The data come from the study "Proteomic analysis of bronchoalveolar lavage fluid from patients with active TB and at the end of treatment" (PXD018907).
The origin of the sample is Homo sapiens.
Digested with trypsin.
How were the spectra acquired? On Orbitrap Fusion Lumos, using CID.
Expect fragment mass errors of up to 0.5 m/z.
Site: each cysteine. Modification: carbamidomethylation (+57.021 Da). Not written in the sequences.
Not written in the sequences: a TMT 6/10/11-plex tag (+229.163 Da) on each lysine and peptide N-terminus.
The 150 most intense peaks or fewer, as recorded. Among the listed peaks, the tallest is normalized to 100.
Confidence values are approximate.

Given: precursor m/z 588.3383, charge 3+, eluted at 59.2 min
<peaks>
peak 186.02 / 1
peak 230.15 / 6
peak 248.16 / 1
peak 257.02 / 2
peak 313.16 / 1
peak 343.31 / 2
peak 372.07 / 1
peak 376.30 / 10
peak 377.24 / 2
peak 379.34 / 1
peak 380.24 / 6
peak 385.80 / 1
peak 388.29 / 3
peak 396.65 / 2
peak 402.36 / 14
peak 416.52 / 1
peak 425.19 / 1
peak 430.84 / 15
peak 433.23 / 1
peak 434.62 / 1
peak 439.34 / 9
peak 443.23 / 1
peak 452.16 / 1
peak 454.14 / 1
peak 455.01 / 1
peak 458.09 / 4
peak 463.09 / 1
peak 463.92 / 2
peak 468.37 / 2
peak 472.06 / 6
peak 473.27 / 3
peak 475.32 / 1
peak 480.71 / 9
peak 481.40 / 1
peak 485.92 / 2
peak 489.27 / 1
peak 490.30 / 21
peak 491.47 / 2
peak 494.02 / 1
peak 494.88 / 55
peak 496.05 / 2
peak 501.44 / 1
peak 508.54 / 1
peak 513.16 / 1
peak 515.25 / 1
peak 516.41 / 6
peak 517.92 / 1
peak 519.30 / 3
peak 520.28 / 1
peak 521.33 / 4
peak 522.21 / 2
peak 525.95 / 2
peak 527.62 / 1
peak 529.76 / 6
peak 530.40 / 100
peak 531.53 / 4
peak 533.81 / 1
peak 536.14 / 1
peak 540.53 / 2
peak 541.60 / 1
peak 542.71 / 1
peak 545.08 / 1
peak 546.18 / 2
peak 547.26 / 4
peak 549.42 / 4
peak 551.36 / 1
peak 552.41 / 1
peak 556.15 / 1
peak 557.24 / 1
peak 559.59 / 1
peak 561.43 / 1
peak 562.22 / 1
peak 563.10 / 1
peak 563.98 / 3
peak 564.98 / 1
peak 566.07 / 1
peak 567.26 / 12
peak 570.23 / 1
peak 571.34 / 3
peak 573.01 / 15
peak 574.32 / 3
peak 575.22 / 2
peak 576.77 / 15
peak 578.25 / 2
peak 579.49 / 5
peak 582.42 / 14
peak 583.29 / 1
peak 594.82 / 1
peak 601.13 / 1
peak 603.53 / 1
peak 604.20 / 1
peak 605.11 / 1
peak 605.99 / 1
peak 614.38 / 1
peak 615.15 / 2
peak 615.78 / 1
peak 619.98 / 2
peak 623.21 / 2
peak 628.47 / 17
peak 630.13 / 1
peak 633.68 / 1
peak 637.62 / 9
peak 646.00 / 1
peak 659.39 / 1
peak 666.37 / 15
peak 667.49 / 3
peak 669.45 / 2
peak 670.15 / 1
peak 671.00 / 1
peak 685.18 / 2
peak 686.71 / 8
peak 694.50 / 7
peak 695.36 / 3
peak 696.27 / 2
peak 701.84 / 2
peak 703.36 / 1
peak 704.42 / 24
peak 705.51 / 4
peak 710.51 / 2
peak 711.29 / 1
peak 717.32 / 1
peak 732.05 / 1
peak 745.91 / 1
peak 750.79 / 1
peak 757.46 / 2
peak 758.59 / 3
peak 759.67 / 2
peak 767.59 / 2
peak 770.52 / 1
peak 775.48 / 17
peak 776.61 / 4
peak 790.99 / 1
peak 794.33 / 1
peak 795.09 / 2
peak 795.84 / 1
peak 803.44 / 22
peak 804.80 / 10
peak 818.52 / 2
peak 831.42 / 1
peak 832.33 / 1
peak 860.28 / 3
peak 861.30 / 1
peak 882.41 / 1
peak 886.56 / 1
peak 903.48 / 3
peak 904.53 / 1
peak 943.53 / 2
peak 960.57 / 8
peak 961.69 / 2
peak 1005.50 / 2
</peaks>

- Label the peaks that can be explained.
  376.30 -> y1, 377.24 -> y1 iso1, 388.29 -> y5^2, 402.36 -> b5^2, 430.84 -> b6^2, 480.71 -> y7^2, 490.30 -> y2, 491.47 -> y2 iso1, 494.88 -> b7^2, 519.30 -> b3, 520.28 -> b3 iso1, 530.40 -> b8^2, 549.42 -> y8^2, 574.32 -> y3-NH3, 575.22 -> y3-NH3 iso1, 582.42 -> precursor-H2O^3, 628.47 -> b10-H2O^2, 637.62 -> b10^2, 666.37 -> b4, 667.49 -> b4 iso1, 694.50 -> b11^2, 704.42 -> y4, 705.51 -> y4 iso1, 775.48 -> y5, 776.61 -> y5 iso1, 803.44 -> b5, 903.48 -> y6, 904.53 -> y6 iso1, 960.57 -> y7, 961.69 -> y7 iso1

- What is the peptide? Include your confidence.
  AAFFHGQALTNK (prob. 99%)